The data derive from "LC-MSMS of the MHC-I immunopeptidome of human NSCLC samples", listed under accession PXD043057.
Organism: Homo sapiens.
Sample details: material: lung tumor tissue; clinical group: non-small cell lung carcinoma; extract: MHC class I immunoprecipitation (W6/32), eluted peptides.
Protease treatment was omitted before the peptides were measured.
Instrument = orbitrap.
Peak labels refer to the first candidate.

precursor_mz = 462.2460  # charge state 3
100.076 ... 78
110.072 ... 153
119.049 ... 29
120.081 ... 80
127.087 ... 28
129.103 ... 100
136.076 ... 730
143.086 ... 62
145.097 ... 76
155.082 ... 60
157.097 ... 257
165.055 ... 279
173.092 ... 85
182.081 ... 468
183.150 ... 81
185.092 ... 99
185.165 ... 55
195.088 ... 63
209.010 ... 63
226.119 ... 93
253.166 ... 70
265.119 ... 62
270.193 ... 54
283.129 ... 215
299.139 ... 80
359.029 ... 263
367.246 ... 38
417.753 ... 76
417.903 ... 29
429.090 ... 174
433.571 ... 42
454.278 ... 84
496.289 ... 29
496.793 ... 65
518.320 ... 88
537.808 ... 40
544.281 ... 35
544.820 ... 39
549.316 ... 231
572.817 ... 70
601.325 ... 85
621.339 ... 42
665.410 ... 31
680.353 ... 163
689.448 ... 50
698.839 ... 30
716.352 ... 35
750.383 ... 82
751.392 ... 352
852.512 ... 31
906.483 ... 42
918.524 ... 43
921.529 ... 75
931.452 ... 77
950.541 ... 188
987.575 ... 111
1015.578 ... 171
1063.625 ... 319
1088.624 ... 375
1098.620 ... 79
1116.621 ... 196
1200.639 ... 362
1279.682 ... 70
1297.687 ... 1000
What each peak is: 136.076 imm(Y); 157.097 a2+; 182.081 y1+; 185.092 b2+; 265.119 y2-H2O+; 270.193 int(IR); 283.129 y2+; 367.246 int(PIR); 454.278 b4+; 544.281 y8++; 689.448 int(PIRPPK); 750.383 int(PPKYYT); 921.529 b8-H2O+; 931.452 y7+; 1200.639 y9+; 1279.682 y10-H2O+; 1297.687 y10+
Interpretation: SPIRPPKYYTY - 99%
Modifications: none
Calculated monoisotopic mass: 1383.7187 Da
Mass error: -1.8 ppm
Explained intensity: 43%
Cleavages seen: 6 of 10
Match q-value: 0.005
Protein's organism: Homo sapiens
Order not fixed by the main ion series: P5-Y9